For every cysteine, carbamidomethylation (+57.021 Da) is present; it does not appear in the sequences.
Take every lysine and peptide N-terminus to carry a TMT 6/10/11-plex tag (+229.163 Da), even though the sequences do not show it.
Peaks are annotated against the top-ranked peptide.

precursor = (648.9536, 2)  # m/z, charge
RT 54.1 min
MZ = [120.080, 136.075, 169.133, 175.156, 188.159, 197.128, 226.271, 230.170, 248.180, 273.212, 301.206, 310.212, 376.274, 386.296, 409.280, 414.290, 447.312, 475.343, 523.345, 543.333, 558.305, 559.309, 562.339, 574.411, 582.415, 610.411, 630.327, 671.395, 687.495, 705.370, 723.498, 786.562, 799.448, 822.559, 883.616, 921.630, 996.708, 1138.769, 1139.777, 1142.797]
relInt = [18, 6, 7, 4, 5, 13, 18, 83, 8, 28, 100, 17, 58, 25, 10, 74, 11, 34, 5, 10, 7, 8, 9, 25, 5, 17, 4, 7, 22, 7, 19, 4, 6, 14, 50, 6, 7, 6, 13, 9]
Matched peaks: 169.133 is int PV-CO, 197.128 is int PV, 230.170 is cleaved tag, 273.212 is a1, 301.206 is b1, 310.212 is int LPV, 376.274 is y1, 386.296 is a2, 409.280 is int PVLV, 414.290 is b2, 475.343 is y2, 574.411 is y3, 582.415 is a4, 610.411 is b4, 687.495 is y4, 723.498 is b5, 786.562 is y5, 822.559 is b6, 883.616 is y6, 921.630 is b7
Best match: ALPVLVVK
ID confidence: 99%
Modified residues: only the fixed ones
Backbone bonds with an ion: 7 of 7
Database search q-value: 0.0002
Precursor neutral mass: 1295.893 Da

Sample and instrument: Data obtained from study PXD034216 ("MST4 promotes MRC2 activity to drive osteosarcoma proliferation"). Origin (species): Homo sapiens. The study examines how the kinase MST4 drives osteosarcoma cell proliferation. SaOS-2 osteosarcoma cells overexpressing MST4 were compared with empty-vector control cells (three dish replicates each) by TMT-labelled quantitative proteomics, with follow-up PRM validation and siRNA knockdown of candidate proteins. Sample details: strain: SaOS-2; material: osteosarcoma cells; tmt mix: MST4 overexpression and empty vector control, three replicates each. Cleavage enzyme: trypsin. MS instrument: Orbitrap Fusion | fragmentation: HCD.